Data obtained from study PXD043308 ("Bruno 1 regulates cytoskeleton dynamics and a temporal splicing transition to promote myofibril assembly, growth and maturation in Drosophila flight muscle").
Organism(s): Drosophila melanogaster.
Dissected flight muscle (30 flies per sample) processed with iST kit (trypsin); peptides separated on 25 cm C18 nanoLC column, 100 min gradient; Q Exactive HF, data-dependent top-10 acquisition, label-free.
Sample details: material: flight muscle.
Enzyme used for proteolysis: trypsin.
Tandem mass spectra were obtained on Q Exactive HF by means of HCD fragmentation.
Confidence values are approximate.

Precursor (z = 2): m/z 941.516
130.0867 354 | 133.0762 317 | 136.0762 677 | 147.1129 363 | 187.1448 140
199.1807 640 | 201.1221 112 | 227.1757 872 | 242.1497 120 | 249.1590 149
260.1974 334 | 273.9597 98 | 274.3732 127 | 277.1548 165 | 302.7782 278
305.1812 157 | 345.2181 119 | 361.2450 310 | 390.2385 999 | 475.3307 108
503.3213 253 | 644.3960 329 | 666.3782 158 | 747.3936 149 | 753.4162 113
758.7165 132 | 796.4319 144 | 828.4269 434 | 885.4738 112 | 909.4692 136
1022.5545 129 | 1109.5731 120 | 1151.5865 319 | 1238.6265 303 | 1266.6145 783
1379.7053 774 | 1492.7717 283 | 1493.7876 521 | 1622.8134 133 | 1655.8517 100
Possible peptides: {"LLYLLDEINEPSVTLK + a sodium ion in place of a proton (+21.982 Da) (site open)": "90%"}
Observed mass: 1881.017 Da
Labelled peaks: y1-NH3 130.0867, imm. Y 136.0762, y1 147.1129, a2 199.1807, VT internal 201.1221, b2 227.1757, LY-CO internal 249.1590, y2 260.1974, LY internal 277.1548, y3 361.2450, b3 390.2385, a4 475.3307, b4 503.3213, y6 644.3960, y14²⁺ 828.4269, y8 909.4692, y9 1022.5545, y10 1151.5865, b10 1238.6265, y11 1266.6145, y12 1379.7053, y13 1492.7717, b14 1622.8134, y14 1655.8517